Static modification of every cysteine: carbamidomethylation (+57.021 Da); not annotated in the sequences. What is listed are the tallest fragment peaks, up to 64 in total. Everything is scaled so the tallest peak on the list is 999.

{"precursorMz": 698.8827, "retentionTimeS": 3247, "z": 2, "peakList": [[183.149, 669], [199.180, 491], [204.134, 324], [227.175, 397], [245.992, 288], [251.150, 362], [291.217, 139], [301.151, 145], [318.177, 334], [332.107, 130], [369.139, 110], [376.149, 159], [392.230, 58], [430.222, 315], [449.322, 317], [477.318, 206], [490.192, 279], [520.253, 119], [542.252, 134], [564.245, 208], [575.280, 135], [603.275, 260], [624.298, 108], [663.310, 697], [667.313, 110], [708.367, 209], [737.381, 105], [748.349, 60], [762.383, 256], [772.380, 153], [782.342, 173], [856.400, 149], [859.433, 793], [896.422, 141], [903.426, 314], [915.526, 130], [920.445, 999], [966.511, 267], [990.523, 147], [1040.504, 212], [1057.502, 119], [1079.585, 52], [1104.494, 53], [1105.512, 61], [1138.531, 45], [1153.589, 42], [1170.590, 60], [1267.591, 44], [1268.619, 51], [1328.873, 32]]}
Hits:
- IILHPDYNINGK 99%
Modified residues: none
Molecular formula: C64H101N17O18
Theoretical neutral mass: 1395.7510 Da
Mass error: -0.1 ppm
Share of listed intensity explained: 45%
Backbone bonds with an ion: 7 of 11
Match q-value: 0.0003
From protein: C3/C5 convertase (LOC106563698, A0A1S3L2E5)
Location: 548-559
Species: Salmo salar
Measured neutral mass: 1395.751 Da
Order taken from the database: P5-D6, Y7-N8, G11-K12
Assignments: a2 at 199.180 | y2 at 204.134 | b2 at 227.175 | y3-NH3 at 301.151 | y3 at 318.177 | internal PDY at 376.149 | a4 at 449.322 | b4 at 477.318 | internal PDYN at 490.192 | y9-H2O++ at 520.253 | internal PDYNI at 603.275 | y6 at 708.367 | y8-NH3 at 903.426 | y8 at 920.445 | b8 at 966.511 | y9 at 1057.502 | b9 at 1079.585 | y10 at 1170.590

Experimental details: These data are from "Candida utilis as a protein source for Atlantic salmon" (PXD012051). The specimen is from Salmo salar. Recorded for this sample: material: blood plasma. Digestion: trypsin. Which instrument? Q Exactive.